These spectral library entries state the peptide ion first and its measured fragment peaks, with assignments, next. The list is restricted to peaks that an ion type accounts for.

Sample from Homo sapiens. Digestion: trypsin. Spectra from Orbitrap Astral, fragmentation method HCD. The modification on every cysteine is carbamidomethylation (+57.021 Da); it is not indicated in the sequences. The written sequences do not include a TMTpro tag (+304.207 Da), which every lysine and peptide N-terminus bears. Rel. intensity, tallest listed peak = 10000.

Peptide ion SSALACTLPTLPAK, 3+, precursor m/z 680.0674
-----
619.407 <10000> [y3]
451.321 <9933> [y1]
550.326 <8786> [b3]
663.396 <4545> [b4]
977.504 <3494> [b7-H2O]
310.207 <3422> [y3++]
366.750 <3388> [y4++]
305.213 <3053> [tag ion]
930.595 <2469> [y6]
771.948 <2333> [y12-NH3++]
392.247 <1820> [b1]
-----
Confidence: secure

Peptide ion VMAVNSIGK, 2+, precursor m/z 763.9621
-----
305.214 <10000> [tag ion]
451.319 <9798> [y1]
404.283 <6461> [b1]
508.340 <3194> [y2]
376.286 <2928> [a1]
535.323 <2764> [b2]
606.359 <1586> [b3]
708.460 <1502> [y4]
906.507 <1419> [b6]
822.501 <1382> [y5]
819.473 <1363> [b5]
-----
Confidence: secure

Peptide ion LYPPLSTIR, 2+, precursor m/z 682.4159
-----
581.362 <10000> [b2]
783.471 <9655> [y7]
418.298 <9506> [b1]
766.444 <7599> [y7-NH3]
175.119 <6281> [y1]
390.302 <4712> [a1]
946.530 <4521> [y8]
305.215 <3846> [tag ion]
308.196 <1830> [internal PPL]
553.373 <1577> [a2]
929.506 <1430> [y8-NH3]
1058.623 <1248> [b7-H2O]
136.075 <1194> [Y immonium]
496.277 <1152> [internal PPLST]
765.463 <1058> [y7-H2O]
288.202 <978> [y2]
271.177 <936> [y2-NH3]
686.413 <924> [y6]
673.415 <856> [prec-H2O++]
660.404 <848> [b3-H2O]
928.523 <770> [y8-H2O]
459.255 <742> [y4-NH3]
399.225 <691> [internal PLST]
389.248 <660> [y3]
158.092 <642> [y1-NH3]
-----
Confidence: secure